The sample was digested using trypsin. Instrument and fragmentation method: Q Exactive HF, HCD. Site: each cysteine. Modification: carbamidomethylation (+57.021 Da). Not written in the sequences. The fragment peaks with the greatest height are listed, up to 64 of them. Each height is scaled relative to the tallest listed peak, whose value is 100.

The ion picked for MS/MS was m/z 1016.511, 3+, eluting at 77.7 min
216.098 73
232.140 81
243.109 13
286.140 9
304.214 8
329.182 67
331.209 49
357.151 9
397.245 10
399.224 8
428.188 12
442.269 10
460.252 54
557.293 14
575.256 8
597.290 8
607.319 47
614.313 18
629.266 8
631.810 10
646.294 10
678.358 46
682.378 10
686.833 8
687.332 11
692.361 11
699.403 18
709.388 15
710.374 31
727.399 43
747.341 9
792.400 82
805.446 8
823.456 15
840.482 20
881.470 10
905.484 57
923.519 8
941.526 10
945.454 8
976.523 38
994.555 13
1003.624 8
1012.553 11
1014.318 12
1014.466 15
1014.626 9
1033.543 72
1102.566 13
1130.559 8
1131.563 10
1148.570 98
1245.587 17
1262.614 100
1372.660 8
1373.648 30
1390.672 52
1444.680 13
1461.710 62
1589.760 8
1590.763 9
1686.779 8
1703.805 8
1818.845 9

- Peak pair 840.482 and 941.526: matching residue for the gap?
  Observed 101.044, residue mass 101.048, matched to threonine (T).

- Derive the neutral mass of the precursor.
  With 1.00728 as the proton mass, (m/z − 1.00728) × 3 = 3046.511 Da.

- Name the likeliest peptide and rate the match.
  TNLLDGLITAFANNQAQNN(+0.98)GALNAFEVGR 0.99

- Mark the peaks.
  232.14: y2
331.21: y3
460.25: y4
607.32: y5
678.36: y6
792.40: y7
905.48: y8
976.52: y9
1033.54: y10
1148.57: y11
1262.61: y12
631.81: y12^2
1390.67: y13
1461.71: y14
1589.76: y15
1703.81: y16
216.10: b2
329.18: b3
442.27: b4
557.29: b5
614.31: b6
727.40: b7
840.48: b8
941.53: b9
1130.56: y11-H2O
1245.59: y12-NH3
1372.66: y13-H2O
1373.65: y13-NH3
686.83: y13-H2O^2
687.33: y13-NH3^2
1444.68: y14-NH3
1686.78: y16-NH3
597.29: b6-NH3
709.39: b7-H2O
710.37: b7-NH3
823.46: b8-NH3
923.52: b9-H2O
994.56: b10-H2O
699.40: a7
243.11: int(NQ)
286.14: int(LDG)
357.15: int(NNQ)
399.22: int(LLDG)
428.19: int(ANNQ)
1131.56: y11-H2O+i
1590.76: y15+i

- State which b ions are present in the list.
  b2, b3, b4, b5, b6, b7, b8 and b9.

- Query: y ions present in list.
  y2, y3, y4, y5, y6, y7, y8, y9, y10, y11, y12, y13, y14, y15 and y16.